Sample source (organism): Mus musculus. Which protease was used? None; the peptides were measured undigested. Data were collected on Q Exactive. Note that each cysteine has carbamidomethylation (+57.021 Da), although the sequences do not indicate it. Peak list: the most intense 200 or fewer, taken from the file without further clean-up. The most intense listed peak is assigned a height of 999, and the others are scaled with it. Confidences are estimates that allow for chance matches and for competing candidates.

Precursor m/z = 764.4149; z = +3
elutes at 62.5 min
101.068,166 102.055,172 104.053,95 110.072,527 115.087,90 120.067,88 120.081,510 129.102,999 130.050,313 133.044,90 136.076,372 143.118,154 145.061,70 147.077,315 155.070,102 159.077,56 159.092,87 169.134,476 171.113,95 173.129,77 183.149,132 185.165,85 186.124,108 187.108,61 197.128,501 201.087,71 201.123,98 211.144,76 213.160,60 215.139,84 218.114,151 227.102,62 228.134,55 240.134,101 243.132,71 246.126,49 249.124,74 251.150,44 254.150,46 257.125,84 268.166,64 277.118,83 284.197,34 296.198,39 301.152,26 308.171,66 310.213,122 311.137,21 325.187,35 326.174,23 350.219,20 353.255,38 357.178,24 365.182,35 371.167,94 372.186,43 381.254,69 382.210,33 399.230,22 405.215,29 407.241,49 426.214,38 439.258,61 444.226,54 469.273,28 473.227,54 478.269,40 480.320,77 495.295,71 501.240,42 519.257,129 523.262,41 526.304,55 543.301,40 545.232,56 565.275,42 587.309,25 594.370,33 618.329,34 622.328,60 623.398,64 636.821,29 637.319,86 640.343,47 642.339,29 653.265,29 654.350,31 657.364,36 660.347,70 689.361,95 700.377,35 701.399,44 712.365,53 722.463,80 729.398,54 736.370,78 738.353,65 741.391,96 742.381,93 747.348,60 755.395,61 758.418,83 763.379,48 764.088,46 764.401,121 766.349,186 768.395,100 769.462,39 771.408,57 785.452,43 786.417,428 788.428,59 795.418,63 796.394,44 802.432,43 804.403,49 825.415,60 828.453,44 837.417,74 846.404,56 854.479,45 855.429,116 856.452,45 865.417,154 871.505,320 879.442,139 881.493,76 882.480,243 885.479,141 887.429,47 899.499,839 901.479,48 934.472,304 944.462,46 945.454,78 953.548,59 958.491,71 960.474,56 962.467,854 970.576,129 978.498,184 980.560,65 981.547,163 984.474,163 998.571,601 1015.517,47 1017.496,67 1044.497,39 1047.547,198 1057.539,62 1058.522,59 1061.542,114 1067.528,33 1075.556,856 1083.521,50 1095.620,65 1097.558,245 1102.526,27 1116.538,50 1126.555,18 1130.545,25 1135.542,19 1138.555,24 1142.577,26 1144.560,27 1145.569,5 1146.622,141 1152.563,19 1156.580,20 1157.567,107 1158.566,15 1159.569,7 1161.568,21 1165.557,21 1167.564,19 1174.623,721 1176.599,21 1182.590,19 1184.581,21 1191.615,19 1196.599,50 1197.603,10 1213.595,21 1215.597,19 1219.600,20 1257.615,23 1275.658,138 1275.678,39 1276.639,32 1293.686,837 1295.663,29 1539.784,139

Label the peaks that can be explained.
[(102.06, "y1-H2O"), (110.07, "immonium H"), (120.07, "y1"), (120.08, "immonium F"), (201.12, "y2-H2O"), (249.12, "a2"), (268.17, "internal PLG"), (277.12, "b2"), (284.20, "internal LGL"), (296.20, "internal VPV"), (308.17, "internal GHL"), (310.21, "internal LVP"), (325.19, "internal NPL"), (350.22, "internal HLV"), (357.18, "internal LEN"), (372.19, "internal EKN"), (382.21, "internal NPLG"), (405.22, "b3"), (407.24, "internal GHLV"), (439.26, "internal PVLE"), (469.27, "y4"), (480.32, "internal PLGLV"), (501.24, "b4-H2O"), (519.26, "b4"), (526.30, "y5"), (654.35, "y6"), (701.40, "a6"), (712.37, "b6-NH3"), (729.40, "b6"), (741.39, "y7"), (758.42, "prec-H2O 3+"), (768.40, "b7-H2O"), (786.42, "b7"), (837.42, "y8-H2O"), (855.43, "y8"), (871.51, "a8"), (881.49, "b8-H2O"), (882.48, "b8-NH3"), (899.50, "b8"), (970.58, "a9"), (980.56, "b9-H2O"), (981.55, "b9-NH3"), (984.47, "y9"), (998.57, "b9"), (1095.62, "b10"), (1097.56, "y10"), (1275.66, "y12-H2O"), (1293.69, "y12")]

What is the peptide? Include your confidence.
FEKNPLGLVPVLENSQGHLVT, almost certain

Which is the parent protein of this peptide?
Glutathione S-transferase omega-1 (Gsto1, O09131), residues 64 to 84.

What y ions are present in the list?
y1, y4, y5, y6, y7, y8, y9, y10 and y12.

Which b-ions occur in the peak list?
b2, b3, b4, b6, b7, b8, b9 and b10.

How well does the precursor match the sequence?
The expected m/z is 764.4180, making the error -4.0 ppm.